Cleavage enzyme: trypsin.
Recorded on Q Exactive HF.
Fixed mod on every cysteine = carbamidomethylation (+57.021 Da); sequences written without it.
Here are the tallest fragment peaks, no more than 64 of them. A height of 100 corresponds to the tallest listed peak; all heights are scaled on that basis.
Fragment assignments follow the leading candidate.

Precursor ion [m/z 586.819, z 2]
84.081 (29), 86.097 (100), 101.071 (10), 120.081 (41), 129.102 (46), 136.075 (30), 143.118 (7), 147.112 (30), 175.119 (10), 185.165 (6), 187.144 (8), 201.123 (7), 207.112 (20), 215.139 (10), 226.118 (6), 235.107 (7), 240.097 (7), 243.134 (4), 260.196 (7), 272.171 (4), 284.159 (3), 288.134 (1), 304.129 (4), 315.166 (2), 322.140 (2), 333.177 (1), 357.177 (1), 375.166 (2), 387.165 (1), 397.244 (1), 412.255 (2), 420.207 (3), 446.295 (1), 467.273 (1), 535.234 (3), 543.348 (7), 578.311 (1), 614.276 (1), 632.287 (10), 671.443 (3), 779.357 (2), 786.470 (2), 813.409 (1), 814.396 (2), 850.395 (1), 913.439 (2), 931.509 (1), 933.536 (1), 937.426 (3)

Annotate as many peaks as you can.
y1 147.112, y2 260.196, y4 446.295, y5 543.348, y6 671.443, y7 786.470, y8 933.536, y8^2+ 467.273, b2 240.097, b3 387.165, b8 913.439, y1-H2O 129.102, internal-PSV 284.159, internal-PSVL 397.244, internal-KPSV 412.255, imm. K-NH3 84.081, imm. L/I 86.097, imm. Q 101.071, imm. F 120.081

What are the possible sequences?
(-17.03)-QQFDKPSVLK
Conf.: 0.99

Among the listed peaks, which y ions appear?
y1, y2, y4, y5, y6, y7 and y8.

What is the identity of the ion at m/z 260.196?
Peak at m/z 260.196, assigned y2: the last 2 residues (LK), charge 1+.

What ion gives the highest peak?
The peak at m/z 86.097 is imm. L/I: the immonium ion of leucine or isoleucine.

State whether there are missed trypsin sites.
Count: 0.